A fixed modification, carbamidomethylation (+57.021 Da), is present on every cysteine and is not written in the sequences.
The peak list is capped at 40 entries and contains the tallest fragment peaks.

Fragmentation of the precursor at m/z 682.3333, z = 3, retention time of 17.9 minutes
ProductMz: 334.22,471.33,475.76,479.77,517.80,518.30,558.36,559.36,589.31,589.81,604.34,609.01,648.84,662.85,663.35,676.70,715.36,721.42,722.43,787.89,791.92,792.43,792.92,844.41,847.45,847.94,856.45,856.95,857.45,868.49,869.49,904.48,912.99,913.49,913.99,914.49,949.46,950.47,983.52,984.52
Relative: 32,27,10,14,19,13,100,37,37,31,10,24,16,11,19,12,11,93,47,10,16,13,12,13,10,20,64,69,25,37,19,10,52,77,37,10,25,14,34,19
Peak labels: b3 = 334.22; y5 = 471.33; y6 = 558.36; y6 isotope = 559.36; b10++ = 589.31; y16+++ = 609.01; b11++ = 662.85; parent-H2O+++ = 676.70; y7 = 721.42; y7 isotope = 722.43; b13++ = 787.89; y14++ = 791.92; y15-H2O++ = 847.45; y15++ = 856.45; y8 = 868.49; y8 isotope = 869.49; y16++ = 912.99; b8 = 949.46; b8 isotope = 950.47; y9 = 983.52; y9 isotope = 984.52
Call: GYLEDKDQLDFYSGGPLK [0.99]
Calculated mass: 2043.9789 Da
Matched intensity: 63%
Backbone bonds with an ion: 9 of 17
Source protein: Vacuolar protein 8 (VAC8, P39968)
Residues: 33-50
Organism: Saccharomyces cerevisiae
Precursor neutral mass: 2043.978 Da
Specificity: one end was not made by the enzyme

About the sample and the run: The sample analysed here came from Saccharomyces cerevisiae. Sample details: strain: BY4741; material: isolated vacuoles; genotype: vps35 deletion; time: stationary phase. The proteins were cleaved with trypsin. Fragment m/z values are accurate only to about 0.5.